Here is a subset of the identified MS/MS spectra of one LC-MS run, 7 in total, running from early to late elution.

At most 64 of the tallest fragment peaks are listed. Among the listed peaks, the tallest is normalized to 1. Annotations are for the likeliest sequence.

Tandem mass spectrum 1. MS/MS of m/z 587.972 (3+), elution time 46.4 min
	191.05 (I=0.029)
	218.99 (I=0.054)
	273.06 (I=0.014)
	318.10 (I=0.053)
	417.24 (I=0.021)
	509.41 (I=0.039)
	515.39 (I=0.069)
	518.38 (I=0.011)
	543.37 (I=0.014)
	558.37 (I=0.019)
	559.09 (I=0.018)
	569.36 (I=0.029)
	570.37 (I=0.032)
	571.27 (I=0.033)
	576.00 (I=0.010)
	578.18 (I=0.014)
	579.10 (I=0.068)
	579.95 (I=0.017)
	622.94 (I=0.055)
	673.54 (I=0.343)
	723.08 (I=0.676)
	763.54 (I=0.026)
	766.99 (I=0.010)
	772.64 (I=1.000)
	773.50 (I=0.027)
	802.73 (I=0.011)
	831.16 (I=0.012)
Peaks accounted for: y11 2+ 622.94, y12 2+ +T 673.54, y13 2+ +V 723.08, y14 2+ +V 772.64, y14 3+ 515.39, b2 +SM 218.99, b3 +V 318.10, b4 +V 417.24, y5-H2O 569.36, y5-NH3 570.37, y14-H2O 2+ 763.54, a2 191.05
What it could be:
1. SMVVTEQDVADKLQAK (prob. 0.90)
PTMs: none; Calculated mass: 1760.8978 Da

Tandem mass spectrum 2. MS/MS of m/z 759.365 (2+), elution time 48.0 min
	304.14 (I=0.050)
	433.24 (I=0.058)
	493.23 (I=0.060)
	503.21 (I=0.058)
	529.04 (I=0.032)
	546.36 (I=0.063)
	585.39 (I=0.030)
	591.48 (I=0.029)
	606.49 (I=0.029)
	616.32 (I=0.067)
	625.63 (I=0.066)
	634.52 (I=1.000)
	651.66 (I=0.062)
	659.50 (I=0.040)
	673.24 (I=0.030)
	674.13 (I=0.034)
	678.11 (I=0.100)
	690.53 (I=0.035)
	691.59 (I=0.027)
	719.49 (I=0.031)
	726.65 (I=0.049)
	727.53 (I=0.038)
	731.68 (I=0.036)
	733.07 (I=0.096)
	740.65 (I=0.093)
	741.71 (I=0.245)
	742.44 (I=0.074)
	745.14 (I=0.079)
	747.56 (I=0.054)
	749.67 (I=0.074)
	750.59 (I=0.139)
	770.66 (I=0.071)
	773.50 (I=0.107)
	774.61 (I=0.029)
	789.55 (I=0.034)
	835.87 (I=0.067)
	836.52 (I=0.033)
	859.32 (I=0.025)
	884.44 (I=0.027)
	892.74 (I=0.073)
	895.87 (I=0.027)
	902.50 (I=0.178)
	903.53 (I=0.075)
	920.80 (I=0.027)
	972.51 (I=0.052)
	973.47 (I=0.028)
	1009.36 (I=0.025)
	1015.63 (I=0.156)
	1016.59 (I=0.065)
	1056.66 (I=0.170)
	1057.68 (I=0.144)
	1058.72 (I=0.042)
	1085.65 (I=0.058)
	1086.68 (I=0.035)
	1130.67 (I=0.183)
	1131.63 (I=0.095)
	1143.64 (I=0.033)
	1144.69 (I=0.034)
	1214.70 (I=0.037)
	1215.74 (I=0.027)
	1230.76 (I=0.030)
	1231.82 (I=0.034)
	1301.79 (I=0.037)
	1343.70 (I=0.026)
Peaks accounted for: y2 +ER 304.14, y3 +E 433.24, y4 +I 546.36, y5 +L 659.50, y6 +N 773.50, y7 +E 902.50, y8 +L 1015.63, y9 +D 1130.67, y10 2+ +H 634.52, y11 2+ +S 678.11, b4 503.21, b5 +L 616.32, b7 +EN 859.32, b8 +L 972.51, b9 +I 1085.65, b10 +E 1214.70, b11 +E 1343.70, y7-H2O 884.44, prec-H2O 2+ 750.59, y6 isotope 774.61, y7 isotope 903.53, b8 isotope 973.47, y8 isotope 1016.59, b9 isotope 1086.68, y9 isotope 1131.63, b10 isotope 1215.74
What it could be:
1. YSHDLENLIEER (prob. 0.99)
PTMs: none; Calculated mass: 1516.7158 Da

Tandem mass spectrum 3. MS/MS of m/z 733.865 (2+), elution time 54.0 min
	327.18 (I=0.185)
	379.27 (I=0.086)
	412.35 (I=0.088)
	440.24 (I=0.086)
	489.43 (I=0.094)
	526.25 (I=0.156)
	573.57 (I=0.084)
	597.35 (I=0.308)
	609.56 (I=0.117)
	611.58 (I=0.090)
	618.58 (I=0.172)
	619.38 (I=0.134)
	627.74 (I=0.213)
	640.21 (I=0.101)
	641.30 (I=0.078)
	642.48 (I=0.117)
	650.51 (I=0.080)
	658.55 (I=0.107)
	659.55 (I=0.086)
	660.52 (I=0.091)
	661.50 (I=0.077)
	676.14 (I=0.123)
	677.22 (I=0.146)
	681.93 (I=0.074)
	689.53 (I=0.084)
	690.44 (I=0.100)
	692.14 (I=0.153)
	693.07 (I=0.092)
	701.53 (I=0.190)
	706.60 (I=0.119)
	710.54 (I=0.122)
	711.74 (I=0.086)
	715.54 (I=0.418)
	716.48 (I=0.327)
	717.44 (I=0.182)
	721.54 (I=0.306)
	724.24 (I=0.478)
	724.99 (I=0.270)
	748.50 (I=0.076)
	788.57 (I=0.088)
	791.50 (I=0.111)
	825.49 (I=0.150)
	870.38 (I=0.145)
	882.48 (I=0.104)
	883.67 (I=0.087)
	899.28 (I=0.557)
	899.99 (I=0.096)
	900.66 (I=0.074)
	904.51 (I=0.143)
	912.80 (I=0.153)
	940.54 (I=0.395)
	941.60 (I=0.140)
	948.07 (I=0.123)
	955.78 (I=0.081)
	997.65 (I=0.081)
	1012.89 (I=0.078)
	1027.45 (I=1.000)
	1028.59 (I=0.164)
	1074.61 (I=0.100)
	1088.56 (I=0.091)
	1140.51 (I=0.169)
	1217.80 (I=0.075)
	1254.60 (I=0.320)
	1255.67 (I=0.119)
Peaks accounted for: y3 +TMK 379.27, y4 +M(+15.99) 526.25, y5 +A 597.35, y6 +I 710.54, y7 +D 825.49, y8 +D 940.54, y9 +S 1027.45, y10 +L 1140.51, y11 +N 1254.60, b3 +IVN 327.18, b4 +L 440.24, b6 +SD 642.48, b8 +DI 870.38, b10 +AM(+15.99) 1088.56, a4 412.35, y9 isotope 1028.59, y11 isotope 1255.67
What it could be:
1. IVNLSDDIAM(+15.99)TMK (prob. 0.95)
PTMs: oxidation on M10; Calculated mass: 1465.7157 Da

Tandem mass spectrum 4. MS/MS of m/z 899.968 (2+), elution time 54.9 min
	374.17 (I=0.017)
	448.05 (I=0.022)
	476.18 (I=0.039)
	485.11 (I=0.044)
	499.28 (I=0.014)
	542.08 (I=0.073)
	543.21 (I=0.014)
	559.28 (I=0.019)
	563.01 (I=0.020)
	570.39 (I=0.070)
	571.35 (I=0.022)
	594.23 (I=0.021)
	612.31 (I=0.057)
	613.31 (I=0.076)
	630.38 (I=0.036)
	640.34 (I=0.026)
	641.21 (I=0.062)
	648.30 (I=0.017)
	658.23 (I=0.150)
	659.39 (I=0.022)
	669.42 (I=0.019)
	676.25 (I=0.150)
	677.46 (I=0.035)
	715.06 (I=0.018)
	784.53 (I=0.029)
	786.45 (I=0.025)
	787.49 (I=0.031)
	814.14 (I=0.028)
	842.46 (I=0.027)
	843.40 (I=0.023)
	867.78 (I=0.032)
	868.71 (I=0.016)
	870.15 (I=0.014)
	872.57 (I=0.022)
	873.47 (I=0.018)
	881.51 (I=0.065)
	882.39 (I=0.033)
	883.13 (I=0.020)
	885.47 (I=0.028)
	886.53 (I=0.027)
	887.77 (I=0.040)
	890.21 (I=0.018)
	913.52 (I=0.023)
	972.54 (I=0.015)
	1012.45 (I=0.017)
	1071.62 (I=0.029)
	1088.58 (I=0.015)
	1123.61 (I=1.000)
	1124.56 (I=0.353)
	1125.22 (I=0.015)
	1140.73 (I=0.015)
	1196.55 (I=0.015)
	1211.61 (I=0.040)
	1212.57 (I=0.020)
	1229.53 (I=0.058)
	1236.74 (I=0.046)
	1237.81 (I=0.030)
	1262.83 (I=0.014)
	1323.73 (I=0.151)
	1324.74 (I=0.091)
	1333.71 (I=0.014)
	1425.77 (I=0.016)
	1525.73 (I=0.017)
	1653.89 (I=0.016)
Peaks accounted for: y5 570.39, y6 +V 669.42, y7 +D 784.53, y8 +E 913.52, y10 +PI 1123.61, y11 +I 1236.74, y12 +S 1323.73, y15 2+ +M(+15.99)GV 814.14, b5 476.18, b7 +SI 676.25, b12 1229.53, b7-H2O 658.23, b12-H2O 1211.61, y5 isotope 571.35, b7-H2O isotope 659.39, y10 isotope 1124.56, y11 isotope 1237.81, y12 isotope 1324.74
What it could be:
1. GDM(+15.99)GVSIPIEDVPVVQK (prob. 0.99)
PTMs: oxidation on M3; Calculated mass: 1797.9183 Da

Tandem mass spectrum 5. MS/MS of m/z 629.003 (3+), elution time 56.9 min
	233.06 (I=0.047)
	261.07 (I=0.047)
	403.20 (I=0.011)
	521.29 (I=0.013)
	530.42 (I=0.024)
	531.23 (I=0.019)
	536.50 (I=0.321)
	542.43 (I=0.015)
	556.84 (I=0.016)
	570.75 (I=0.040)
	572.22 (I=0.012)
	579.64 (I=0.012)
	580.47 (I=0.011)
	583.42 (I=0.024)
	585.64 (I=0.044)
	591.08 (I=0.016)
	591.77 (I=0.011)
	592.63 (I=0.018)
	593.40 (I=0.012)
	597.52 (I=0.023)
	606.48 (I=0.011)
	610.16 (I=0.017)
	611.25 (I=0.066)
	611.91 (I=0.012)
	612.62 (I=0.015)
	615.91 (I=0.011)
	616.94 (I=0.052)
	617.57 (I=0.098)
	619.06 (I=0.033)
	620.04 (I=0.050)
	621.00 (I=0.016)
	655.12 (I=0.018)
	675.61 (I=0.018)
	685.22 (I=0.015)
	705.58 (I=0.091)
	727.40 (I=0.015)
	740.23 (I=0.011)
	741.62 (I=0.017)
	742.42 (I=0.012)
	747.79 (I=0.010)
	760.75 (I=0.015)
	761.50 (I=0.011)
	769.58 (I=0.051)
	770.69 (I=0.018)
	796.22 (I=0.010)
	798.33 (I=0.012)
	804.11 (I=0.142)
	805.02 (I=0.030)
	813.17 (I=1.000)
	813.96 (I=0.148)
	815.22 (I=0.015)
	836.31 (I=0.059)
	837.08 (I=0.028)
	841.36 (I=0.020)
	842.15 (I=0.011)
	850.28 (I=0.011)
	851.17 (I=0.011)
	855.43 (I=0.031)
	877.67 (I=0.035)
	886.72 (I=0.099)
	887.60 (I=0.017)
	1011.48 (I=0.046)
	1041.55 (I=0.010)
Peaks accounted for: y10 2+ 597.52, y13 2+ +QTD 769.58, y14 2+ +S 813.17, y15 2+ +F 886.72, b2 +LF 261.07, y14-H2O 2+ 804.11, y14-H2O 3+ 536.50, y15-H2O 2+ 877.67, a2 233.06, y12 2+ or b12 2+ 705.58
What it could be:
1. LFSQTDSLFLKEEISK (prob. 0.90)
PTMs: none; Calculated mass: 1883.9880 Da

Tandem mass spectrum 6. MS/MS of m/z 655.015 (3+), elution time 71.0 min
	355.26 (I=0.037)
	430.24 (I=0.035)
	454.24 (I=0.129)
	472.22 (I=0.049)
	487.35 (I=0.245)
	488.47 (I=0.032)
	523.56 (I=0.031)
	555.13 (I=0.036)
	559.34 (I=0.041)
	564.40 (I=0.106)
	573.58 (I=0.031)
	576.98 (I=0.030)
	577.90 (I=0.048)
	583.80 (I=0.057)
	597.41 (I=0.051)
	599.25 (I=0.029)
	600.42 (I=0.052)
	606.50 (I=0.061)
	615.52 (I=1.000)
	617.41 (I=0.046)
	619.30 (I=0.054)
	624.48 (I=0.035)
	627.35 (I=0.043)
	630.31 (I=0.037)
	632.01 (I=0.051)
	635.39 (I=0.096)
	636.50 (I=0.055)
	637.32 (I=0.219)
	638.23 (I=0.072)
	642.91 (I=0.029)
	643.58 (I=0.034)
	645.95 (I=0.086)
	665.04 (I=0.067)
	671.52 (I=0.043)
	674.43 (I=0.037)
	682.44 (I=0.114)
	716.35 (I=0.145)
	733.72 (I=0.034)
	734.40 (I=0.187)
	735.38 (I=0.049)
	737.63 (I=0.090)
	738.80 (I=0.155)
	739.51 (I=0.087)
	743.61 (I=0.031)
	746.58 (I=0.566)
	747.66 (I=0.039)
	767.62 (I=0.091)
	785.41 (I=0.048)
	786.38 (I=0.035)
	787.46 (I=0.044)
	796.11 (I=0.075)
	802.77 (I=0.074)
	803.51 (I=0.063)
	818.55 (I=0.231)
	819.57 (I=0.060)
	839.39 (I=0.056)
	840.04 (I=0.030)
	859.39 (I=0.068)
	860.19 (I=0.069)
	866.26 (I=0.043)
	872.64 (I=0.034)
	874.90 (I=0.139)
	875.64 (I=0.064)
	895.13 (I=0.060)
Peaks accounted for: y4 430.24, y5 +G 487.35, y6 +L 600.42, y7 +A 671.52, y8 +M(+15.99) 818.55, y12 2+ 615.52, y14 2+ +YV 746.58, y17 2+ +ASV 874.90, b5 472.22, b6 +Y 635.39, b7 +V 734.40, b13 2+ 682.44, b14 2+ +L 738.80, b15 2+ +G 767.62, y14-H2O 2+ 737.63, b5-H2O 454.24, b7-H2O 716.35, b11-H2O 2+ 564.40, y5 isotope 488.47, b7 isotope 735.38, y8 isotope 819.57
What it could be:
1. DVASVYVPNTVM(+15.99)ALGALAR (prob. 0.99)
PTMs: oxidation on M12; Calculated mass: 1962.0244 Da

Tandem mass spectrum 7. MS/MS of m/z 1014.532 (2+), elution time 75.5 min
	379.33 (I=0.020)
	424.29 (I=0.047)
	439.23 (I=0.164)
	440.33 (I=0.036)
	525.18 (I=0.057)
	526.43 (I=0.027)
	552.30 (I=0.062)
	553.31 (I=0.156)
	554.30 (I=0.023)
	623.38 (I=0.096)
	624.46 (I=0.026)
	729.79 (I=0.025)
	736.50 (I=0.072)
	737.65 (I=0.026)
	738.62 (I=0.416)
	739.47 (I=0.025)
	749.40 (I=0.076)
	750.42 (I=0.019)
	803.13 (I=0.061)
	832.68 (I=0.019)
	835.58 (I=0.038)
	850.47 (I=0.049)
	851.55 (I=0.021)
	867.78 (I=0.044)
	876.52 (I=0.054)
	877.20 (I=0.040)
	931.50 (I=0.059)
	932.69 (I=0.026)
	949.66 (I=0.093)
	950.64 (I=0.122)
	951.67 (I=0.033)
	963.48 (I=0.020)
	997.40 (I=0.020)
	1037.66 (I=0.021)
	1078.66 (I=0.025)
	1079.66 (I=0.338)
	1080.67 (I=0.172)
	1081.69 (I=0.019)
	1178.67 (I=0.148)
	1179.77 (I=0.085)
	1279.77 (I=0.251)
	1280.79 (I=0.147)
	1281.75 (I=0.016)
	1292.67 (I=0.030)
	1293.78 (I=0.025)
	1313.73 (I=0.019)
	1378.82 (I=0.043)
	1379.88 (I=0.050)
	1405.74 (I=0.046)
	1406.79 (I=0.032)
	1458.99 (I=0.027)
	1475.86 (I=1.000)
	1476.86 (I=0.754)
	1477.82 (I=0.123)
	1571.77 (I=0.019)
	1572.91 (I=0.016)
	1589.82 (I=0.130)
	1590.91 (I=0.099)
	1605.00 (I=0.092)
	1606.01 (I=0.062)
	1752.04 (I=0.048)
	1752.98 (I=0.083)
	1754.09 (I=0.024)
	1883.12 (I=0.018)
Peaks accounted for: y3 +YEK 439.23, y4 +I 552.30, y5 +A 623.38, y6 +L 736.50, y7 +V 835.58, y8 +D 950.64, y9 +E 1079.66, y10 +V 1178.67, y11 +T 1279.77, y12 +V 1378.82, y13 +P 1475.86, y13 2+ 738.62, y14 +E 1605.00, y14 2+ 803.13, y15 +F 1752.04, y15 2+ 876.52, b3 +LYF 424.29, b4 +E 553.31, b6 +PV 749.40, b7 +T 850.47, b8 +V 949.66, b9 +E 1078.66, b11 +DV 1292.67, b12 +L 1405.74, b14 +AI 1589.82, b15 +Y 1752.98, b8-H2O 931.50, y3 isotope 440.33, b4 isotope 554.30, y5 isotope 624.46, y6 isotope 737.65, b6 isotope 750.42, b7 isotope 851.55, b8-H2O isotope 932.69, y8 isotope 951.67, y9 isotope 1080.67, y10 isotope 1179.77, y11 isotope 1280.79, b11 isotope 1293.78, b12 isotope 1406.79, b14 isotope 1590.91, y14 isotope 1606.01, b15 isotope 1754.09
What it could be:
1. LYFEPVTVEDVLAIYEK (prob. 0.99)
PTMs: none; Calculated mass: 2027.0503 Da

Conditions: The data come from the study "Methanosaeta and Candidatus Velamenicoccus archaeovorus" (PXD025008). Recorded for this sample: run type: fraction series; organism: Methanosaeta and Candidatus Velamenicoccus archaeovorus (enrichment culture); material: cells; medium: methanogenic medium with limonene as carbon source; extract: 10 000 S pellet (10kS cells); fraction: gel slice 01. Proteins were proteolysed with trypsin. The spectra come from LTQ Orbitrap Velos, and fragmentation was by CID. Fragments were measured at unit resolution, so match them within 0.5 m/z.